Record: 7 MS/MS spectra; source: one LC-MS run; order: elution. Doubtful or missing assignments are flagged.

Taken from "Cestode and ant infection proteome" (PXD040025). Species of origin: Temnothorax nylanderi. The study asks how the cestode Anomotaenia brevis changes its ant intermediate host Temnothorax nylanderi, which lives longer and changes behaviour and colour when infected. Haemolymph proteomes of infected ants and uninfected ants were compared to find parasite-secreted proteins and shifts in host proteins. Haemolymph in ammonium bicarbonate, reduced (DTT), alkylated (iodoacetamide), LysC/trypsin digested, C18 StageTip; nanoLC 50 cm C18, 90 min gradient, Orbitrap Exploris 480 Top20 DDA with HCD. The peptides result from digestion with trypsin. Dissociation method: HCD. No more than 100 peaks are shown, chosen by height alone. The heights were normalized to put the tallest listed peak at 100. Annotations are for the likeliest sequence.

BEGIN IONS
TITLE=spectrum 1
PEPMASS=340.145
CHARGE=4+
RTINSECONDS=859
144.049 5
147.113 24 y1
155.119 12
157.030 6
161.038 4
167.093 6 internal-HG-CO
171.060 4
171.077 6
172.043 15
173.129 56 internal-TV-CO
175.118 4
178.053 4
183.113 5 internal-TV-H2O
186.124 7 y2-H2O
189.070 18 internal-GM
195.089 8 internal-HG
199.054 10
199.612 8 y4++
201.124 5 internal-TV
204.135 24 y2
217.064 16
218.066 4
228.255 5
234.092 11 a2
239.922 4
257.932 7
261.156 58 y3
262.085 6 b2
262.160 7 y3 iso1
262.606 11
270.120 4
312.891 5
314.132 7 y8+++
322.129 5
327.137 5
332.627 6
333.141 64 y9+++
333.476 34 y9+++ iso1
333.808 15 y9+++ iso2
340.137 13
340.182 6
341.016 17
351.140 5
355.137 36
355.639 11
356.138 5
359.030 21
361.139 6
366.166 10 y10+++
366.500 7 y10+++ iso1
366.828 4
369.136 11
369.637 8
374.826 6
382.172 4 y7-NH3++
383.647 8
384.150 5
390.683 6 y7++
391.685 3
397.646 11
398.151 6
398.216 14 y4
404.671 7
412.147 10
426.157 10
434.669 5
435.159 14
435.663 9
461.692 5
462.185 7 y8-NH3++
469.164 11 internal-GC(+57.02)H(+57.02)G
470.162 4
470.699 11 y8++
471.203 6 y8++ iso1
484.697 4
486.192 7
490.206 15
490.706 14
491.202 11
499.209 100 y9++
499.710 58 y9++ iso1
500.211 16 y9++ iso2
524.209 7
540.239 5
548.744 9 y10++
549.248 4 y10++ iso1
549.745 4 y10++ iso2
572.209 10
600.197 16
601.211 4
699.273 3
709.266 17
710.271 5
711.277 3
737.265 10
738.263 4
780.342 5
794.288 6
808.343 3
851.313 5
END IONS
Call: C(+57.02)TVGC(+57.02)H(+57.02)GMHGGK
P(correct): 0.65
Competing matches: C(+57.02)TVGC(+57.02)HGM(+57.02)HGGK 0.05
The doubt is over which residue is modified.
Precursor neutral mass: 1356.551 Da

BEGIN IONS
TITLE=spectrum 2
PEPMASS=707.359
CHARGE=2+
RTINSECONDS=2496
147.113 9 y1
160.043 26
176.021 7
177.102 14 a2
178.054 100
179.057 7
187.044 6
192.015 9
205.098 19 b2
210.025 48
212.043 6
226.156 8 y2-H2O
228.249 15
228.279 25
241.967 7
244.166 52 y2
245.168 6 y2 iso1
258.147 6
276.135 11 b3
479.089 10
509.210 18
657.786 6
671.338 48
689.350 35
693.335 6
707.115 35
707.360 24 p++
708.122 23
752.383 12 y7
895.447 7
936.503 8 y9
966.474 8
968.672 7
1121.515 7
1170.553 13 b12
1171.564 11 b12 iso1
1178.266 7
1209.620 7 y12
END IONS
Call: GFATTAIHAGQN(+0.98)PK
P(correct): 0.65
Competing matches: GFATTAIHAGQ(+0.98)NPK 0.10
The doubt is over which residue is modified.
Precursor neutral mass: 1412.703 Da

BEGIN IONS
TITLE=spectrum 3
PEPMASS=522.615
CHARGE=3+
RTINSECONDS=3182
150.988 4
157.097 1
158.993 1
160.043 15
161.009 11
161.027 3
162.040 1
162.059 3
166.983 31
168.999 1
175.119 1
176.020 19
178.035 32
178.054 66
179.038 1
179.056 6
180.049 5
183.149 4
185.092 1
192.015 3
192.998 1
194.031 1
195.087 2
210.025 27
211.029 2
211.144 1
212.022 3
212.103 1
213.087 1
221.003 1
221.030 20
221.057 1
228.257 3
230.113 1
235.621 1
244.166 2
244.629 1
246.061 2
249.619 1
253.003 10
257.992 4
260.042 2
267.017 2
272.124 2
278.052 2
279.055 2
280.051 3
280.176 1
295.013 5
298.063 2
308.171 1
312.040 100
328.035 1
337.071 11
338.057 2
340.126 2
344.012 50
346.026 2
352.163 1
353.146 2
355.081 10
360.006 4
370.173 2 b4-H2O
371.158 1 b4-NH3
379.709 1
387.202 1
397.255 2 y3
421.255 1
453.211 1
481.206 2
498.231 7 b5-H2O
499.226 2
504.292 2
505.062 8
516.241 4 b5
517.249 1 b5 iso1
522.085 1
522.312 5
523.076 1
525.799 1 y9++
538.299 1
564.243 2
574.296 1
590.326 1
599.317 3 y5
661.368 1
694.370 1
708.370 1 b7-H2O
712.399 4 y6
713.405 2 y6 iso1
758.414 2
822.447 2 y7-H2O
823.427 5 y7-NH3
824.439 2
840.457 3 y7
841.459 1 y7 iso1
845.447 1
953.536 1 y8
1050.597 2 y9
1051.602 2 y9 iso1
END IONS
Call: TGTQQPLQLSDHIK
P(correct): 0.90
Calculated mass: 1564.8209 Da; Precursor neutral mass: 1564.823 Da

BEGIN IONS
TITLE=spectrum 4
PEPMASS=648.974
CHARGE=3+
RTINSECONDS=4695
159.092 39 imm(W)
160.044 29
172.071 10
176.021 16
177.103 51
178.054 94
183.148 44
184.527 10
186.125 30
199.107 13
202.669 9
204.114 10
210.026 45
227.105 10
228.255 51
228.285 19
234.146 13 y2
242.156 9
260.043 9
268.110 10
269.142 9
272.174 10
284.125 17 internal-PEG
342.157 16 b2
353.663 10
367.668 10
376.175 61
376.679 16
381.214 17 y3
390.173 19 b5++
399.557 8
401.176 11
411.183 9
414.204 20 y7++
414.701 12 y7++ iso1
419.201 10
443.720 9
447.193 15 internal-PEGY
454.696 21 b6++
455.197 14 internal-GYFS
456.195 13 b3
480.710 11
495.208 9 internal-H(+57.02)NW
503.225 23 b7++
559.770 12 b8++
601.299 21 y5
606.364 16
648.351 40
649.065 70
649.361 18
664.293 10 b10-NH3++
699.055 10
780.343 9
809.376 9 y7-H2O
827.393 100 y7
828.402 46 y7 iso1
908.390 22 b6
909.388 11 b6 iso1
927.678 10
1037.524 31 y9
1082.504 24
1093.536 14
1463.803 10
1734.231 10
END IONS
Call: FH(+57.02)NWHEPIPEGYFSK
P(correct): 0.55
Competing matches: (+57.02)-FHNWHEPIPEGYFSK 0.15
The doubt is over which residue is modified.
Precursor neutral mass: 1943.900 Da

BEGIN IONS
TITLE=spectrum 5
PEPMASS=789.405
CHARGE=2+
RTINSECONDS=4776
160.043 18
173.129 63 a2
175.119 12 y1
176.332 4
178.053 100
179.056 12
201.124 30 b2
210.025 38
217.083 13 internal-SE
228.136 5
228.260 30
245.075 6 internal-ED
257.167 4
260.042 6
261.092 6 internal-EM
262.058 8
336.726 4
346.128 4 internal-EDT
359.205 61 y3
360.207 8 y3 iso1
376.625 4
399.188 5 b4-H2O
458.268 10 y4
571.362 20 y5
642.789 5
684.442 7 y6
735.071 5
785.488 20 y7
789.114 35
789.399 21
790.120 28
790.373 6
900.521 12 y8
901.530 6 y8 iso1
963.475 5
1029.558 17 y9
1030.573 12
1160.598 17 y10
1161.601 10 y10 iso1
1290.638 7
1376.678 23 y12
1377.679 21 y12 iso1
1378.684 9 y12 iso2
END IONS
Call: TVSEMEDTILVPSR at M+1
P(correct): 0.99
Calculated mass: 1575.7814 Da; Precursor neutral mass: 1576.795 Da (M+1 peak)

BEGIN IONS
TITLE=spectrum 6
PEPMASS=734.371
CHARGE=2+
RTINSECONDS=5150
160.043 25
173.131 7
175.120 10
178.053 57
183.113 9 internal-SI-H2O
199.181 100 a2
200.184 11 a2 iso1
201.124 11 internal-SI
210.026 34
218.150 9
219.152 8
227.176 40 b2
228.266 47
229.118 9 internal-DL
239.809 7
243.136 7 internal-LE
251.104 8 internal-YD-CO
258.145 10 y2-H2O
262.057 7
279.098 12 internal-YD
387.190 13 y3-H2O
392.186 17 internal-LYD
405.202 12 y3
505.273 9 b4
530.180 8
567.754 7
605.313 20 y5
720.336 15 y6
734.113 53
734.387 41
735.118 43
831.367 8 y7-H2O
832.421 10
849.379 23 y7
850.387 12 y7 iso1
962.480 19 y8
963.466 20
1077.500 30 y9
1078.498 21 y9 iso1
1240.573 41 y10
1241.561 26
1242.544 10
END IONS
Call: LLYDLEDSIEEK at M+1
P(correct): 0.99
Calculated mass: 1465.7188 Da; Precursor neutral mass: 1466.727 Da (M+1 peak)

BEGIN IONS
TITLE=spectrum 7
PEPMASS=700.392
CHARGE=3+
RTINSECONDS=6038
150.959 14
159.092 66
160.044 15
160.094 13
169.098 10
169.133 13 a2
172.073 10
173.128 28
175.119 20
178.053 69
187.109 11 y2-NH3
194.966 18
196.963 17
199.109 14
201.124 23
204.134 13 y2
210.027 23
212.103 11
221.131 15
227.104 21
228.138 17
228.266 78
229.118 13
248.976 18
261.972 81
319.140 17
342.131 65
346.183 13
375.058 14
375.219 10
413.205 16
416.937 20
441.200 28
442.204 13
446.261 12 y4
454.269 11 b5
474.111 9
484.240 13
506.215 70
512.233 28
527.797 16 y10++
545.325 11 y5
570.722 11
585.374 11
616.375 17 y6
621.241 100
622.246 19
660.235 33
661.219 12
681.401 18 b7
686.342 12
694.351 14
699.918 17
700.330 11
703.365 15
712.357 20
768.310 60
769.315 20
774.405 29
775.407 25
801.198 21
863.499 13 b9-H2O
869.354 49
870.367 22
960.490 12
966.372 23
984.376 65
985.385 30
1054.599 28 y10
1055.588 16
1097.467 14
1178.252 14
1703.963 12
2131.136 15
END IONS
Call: VPASVLNVTYPNNLAVEIGK at M+1
P(correct): 0.90
Calculated mass: 2097.1470 Da; Precursor neutral mass: 2098.154 Da (M+1 peak)